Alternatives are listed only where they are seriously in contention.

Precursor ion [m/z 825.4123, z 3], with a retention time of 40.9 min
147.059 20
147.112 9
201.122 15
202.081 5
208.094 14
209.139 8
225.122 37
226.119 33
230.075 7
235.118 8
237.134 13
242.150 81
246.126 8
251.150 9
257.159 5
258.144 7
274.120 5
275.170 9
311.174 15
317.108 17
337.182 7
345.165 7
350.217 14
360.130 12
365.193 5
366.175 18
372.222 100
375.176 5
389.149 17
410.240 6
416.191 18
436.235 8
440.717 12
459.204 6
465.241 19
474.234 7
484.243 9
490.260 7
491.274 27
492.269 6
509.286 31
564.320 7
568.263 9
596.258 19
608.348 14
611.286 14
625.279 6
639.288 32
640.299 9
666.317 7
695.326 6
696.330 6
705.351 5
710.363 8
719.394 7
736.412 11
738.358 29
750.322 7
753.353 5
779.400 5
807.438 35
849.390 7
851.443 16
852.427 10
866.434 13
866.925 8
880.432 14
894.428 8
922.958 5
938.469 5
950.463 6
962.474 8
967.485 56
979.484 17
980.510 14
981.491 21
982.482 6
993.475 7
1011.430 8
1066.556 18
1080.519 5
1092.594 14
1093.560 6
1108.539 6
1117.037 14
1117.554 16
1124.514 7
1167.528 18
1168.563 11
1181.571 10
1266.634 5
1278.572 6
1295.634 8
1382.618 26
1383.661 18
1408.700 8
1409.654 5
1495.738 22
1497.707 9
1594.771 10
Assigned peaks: 147.112 [y1]; 275.170 [y2]; 372.222 [y3]; 509.286 [y4]; 608.348 [y5]; 736.412 [y6]; 807.438 [y7]; 967.485 [y8]; 484.243 [y8^2]; 1066.556 [y9]; 1181.571 [y10]; 1295.634 [y11]; 1495.738 [y13]; 1594.771 [y14]; 866.434 [y15^2]; 922.958 [y16^2]; 1117.037 [y19^2]; 242.150 [b2]; 416.191 [b3]; 880.432 [b7]; 440.717 [b7^2]; 979.484 [b8]; 490.260 [b8^2]; 1092.594 [b9]; 1408.700 [b12]; 257.159 [y2-H2O]; 258.144 [y2-NH3]; 491.274 [y4-H2O]; 719.394 [y6-NH3]; 950.463 [y8-NH3]; 1278.572 [y11-NH3]; 1108.539 [y19-NH3^2]; 225.122 [b2-NH3]; 962.474 [b8-NH3]; 696.330 [b12-NH3^2]; 201.122 [internal IS]; 202.081 [internal SN]; 209.139 [internal HV-CO]; 226.119 [internal PQ]; 230.075 [internal ND]; 235.118 [internal HP]; 237.134 [internal HV]; 246.126 [internal C[+71.0371]V-CO]; 251.150 [internal LH]; 274.120 [internal C[+71.0371]V]; 317.108 [internal SND]; 350.217 [internal LHV]; 360.130 [internal C[+57.0215]AQ]; 365.193 [internal QVH]; 366.175 [internal DLH]; 389.149 [internal C[+71.0371]VD]; 459.204 [internal VC[+57.0215]AQ]; 465.241 [internal VDLH]
Proposed peptide: LQC[+71.0371]VDLHVISNDVC[+57.0215]AQVHPQK 0.75; alternatively something else 0.25
Precursor neutral mass: 2473.215 Da

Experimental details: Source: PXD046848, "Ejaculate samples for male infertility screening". The sample was prepared from Homo sapiens. The sample: material: whole ejaculate; clinical group: healthy normozoospermic fertile. Proteins were subjected to digestion with trypsin. Data were collected on Q Exactive HF.